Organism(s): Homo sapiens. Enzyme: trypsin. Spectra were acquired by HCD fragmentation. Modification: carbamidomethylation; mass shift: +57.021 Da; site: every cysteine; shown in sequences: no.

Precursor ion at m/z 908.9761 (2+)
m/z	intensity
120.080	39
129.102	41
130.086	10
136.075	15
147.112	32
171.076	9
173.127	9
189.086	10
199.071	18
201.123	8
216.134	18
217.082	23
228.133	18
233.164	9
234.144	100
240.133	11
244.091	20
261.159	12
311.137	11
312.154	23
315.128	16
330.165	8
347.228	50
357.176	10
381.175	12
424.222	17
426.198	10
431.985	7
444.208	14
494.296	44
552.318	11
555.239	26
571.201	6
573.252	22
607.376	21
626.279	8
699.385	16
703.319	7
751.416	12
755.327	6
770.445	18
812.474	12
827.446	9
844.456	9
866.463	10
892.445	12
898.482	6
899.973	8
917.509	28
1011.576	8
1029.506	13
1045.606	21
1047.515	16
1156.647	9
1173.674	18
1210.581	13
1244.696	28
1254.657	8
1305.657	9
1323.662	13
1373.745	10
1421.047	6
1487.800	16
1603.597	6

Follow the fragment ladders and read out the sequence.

Given a precursor m/z of 908.9761 and a charge of 2+, the neutral mass equals 1815.938 Da.

y ladder, starting at 19.018 for water plus a proton, read from the C-terminus:
y1 147.112: +128.094 = K
y2 234.144: +87.032 = S
y3 347.228: +113.084 = L/I
y4 494.296: +147.068 = F
y5 607.376: +113.080 = L/I
y6 770.445: +163.069 = Y
y7 917.509: +147.064 = F
y8 1045.606: +128.097 = K
y9 1173.674: +128.068 = Q
y10 1244.696: +71.022 = A
y11 1373.745: +129.049 = E
y12 1487.800: +114.055 = N
From the last y ion up to MH+: 329.14 = residues left unassigned

We read the b series from the N-terminus, starting from a proton (1.007):
b2 217.082: +216.075 = a gap consistent with D + T, or E + S
b3 330.165: +113.083 = L/I
b4 444.208: +114.043 = N
b5 573.252: +129.044 = E
b? 1047.515: +474.263 = residues left unassigned
b? 1210.581: +163.066 = Y
b? 1323.662: +113.081 = L/I

So far the sequence reads {216.075}LNEAQKFYLFLSK, with masses in place of the unread parts. Any L could be I.

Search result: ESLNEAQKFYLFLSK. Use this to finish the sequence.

The gap of 216.075 is ES, calculated 216.075.
The whole peptide comes to 1815.941 Da, against 1815.938 measured.

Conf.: very high
Assigned peaks: 147.112 y1 | 234.144 y2 | 347.228 y3 | 494.296 y4 | 607.376 y5 | 770.445 y6 | 917.509 y7 | 1045.606 y8 | 1173.674 y9 | 1244.696 y10 | 1373.745 y11 | 1487.800 y12 | 844.456 y14^2 | 217.082 b2 | 330.165 b3 | 444.208 b4 | 573.252 b5 | 1047.515 b9 | 1210.581 b10 | 1323.662 b11 | 129.102 y1-H2O | 130.086 y1-NH3 | 216.134 y2-H2O | 1156.647 y9-NH3 | 199.071 b2-H2O | 312.154 b3-H2O | 426.198 b4-H2O | 555.239 b5-H2O | 626.279 b6-H2O | 755.327 b7-NH3 | 1029.506 b9-H2O | 1305.657 b11-H2O | 189.086 a2 | 899.973 parent-H2O^2 | 173.127 internal SL-CO | 201.123 internal SL | 228.133 internal LN | 233.164 internal LF-CO | 244.091 internal NE | 261.159 internal LF | 311.137 internal FY | 315.128 internal NEA | 357.176 internal LNE | 424.222 internal FYL | 552.318 internal KFYL | 120.080 imm F | 136.075 imm Y